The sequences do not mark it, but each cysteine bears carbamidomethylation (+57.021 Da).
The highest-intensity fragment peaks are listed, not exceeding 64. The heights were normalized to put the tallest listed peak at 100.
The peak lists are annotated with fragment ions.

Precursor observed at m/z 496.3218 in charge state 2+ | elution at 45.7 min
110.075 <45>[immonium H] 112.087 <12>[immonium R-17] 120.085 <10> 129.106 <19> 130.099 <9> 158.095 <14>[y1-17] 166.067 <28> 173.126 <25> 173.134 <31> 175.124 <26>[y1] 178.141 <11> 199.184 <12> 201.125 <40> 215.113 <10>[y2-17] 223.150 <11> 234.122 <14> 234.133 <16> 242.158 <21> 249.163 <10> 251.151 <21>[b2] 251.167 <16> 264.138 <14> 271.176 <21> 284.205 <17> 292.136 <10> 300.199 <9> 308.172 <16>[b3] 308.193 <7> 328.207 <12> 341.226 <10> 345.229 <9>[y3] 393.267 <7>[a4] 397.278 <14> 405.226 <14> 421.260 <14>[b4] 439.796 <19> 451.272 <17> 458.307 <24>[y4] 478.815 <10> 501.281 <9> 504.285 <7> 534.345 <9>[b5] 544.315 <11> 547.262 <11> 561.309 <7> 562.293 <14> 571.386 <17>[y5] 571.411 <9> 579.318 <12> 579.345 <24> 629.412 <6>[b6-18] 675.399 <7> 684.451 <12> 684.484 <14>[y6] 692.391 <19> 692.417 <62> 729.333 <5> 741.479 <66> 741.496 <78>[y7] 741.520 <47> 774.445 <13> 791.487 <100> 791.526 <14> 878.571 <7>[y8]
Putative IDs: {"IHGLILLGR": "confident"}
Calculated monoisotopic mass: 990.6338 Da
Matched intensity: 27%
Cleavages seen: 7 of 8
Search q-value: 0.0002
Stretches of unproven order: L7-G8

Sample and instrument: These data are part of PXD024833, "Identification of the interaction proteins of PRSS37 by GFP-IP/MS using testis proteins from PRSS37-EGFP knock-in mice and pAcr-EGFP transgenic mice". Organism(s): Mus musculus. Conditions of this sample: material: testis; genotype: PRSS37-EGFP knock-in heterozygous; extract: anti-GFP immunoprecipitation. Protease: trypsin. Spectra from TripleTOF 5600.